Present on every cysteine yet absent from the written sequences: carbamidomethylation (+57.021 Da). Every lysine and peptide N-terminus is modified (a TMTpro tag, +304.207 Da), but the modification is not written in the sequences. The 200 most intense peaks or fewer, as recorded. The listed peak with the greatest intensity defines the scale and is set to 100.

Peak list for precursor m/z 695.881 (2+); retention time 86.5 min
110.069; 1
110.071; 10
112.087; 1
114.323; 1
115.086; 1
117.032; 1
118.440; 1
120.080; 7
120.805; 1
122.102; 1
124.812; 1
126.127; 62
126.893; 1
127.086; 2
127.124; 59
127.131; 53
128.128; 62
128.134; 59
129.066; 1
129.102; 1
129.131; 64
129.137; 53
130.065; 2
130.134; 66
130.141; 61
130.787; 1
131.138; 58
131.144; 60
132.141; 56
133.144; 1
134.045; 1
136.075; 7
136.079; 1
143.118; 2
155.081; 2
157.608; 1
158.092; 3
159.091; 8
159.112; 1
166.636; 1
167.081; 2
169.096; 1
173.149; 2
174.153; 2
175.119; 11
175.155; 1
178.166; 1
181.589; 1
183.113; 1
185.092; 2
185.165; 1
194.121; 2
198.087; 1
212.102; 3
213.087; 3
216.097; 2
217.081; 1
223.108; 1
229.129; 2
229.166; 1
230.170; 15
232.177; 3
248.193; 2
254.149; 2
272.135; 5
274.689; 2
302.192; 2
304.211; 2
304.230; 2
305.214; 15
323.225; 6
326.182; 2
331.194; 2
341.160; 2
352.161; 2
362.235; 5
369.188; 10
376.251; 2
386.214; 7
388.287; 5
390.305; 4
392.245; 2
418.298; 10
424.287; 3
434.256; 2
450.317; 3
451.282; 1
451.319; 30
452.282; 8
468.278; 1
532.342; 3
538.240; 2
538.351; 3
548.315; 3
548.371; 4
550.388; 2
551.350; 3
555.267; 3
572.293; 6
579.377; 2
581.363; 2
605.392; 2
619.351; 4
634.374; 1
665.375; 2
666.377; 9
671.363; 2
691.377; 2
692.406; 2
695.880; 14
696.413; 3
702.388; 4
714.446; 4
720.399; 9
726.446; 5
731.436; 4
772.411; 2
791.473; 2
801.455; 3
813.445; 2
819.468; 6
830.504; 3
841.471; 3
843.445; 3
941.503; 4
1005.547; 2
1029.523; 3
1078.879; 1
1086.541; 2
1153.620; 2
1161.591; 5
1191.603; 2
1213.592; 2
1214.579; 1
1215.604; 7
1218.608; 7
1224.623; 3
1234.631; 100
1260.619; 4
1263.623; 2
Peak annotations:
tag reporter 130.134
tag reporter 129.131
tag reporter 128.128
tag reporter 126.127
tag reporter 130.141
tag reporter 131.144
tag reporter 128.134
tag reporter 127.124
tag reporter 131.138
tag reporter 132.141
tag reporter 127.131
tag reporter 129.137
whole tag 305.214
precursor++ 695.880
y1 175.119
y3-NH3 369.188
b4 720.399
immonium W 159.091
y3 386.214
y4 572.293
b5 819.468
y2-NH3 272.135
b1 362.235
b3 619.351
b4-H2O 702.388
b2 548.315
b5-H2O 801.455
y4-NH3 555.267
y7 843.445
y1-NH3 158.092
y8 1029.523
a4 692.406
b6 1005.547
y6 772.411
y5 671.363
a5 791.473
tag reporter 133.144
immonium R-NH3 112.087
Best match: GWATVWPNR, 99%
Monoisotopic mass: 1389.7478 Da
Intensity explained: 68%
Source protein: Large ribosomal subunit protein uL18m (Mrpl18, Q9CQL5)
Position in protein: 67-75
Protein's organism: Mus musculus
Residues whose order the peaks leave open: P7-N8

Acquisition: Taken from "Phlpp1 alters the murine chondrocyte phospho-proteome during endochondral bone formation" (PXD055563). The specimen is from Mus musculus. The sample: material: chondrocytes; extract: total protein (unenriched); fraction: 04. Digestion protease: trypsin. Acquired on Orbitrap Fusion Lumos.